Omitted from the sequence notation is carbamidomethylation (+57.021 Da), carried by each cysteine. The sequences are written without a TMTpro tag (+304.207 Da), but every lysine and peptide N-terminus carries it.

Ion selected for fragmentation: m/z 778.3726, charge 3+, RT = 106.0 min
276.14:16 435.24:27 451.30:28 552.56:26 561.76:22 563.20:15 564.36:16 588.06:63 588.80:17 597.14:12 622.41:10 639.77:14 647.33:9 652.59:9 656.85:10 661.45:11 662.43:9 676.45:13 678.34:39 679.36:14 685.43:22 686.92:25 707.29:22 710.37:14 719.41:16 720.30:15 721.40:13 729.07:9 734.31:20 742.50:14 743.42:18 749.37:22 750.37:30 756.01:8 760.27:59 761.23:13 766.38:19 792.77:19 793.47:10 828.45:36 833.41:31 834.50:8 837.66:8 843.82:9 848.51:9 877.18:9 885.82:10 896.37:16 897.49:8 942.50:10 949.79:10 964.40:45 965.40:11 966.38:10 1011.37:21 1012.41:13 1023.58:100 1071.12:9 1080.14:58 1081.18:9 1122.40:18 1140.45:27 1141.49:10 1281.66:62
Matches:
1. GQN[Deamidated]DLMGTAEDFADQFLR | 85%
2. GQ[Deamidated]NDLMGTAEDFADQFLR | 15%
Calculated mass: 2332.0966 Da
Mass error: -0.3 ppm
Share of listed intensity explained: 50%
From protein: Surfeit locus protein 4 (SURF4, O15260)
Position in protein: 2-19
Observed mass: 2332.096 Da
Stretches of unproven order: G1-L5
Ions assigned for the leading candidate:
435.24: y3+
561.76: y9-H2O++ or b8++
563.20: y4+
656.85: y11++
678.34: y5+
679.36: y5+ 13C
685.43: y12++
710.37: b11-H2O++
719.41: b11++
749.37: y6+
792.77: b12++
828.45: b13++
833.41: b5+
834.50: b5+ 13C
885.82: b14++
896.37: y7+
897.49: y7+ 13C
949.79: b15++
964.40: b6+
965.40: b6+ 13C
1011.37: y8+
1012.41: y8+ 13C
1023.58: b16++
1071.12: b17-H2O++
1080.14: b17++
1122.40: b8+
1140.45: y9+
1141.49: y9+ 13C

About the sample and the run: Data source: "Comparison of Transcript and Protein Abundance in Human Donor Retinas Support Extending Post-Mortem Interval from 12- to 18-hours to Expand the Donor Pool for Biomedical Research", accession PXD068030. The sample comes from Homo sapiens. Conditions of this sample: material: retina (macular punch inferior to fovea); mixed in multiplex: post-mortem interval 12 h and 18 h, 7 donors; fraction: high pH fraction 24% acetonitrile. Digestion: trypsin. Instrument and fragmentation method: Orbitrap Eclipse, CID. The fragment scans are low resolution (about ±0.5 m/z).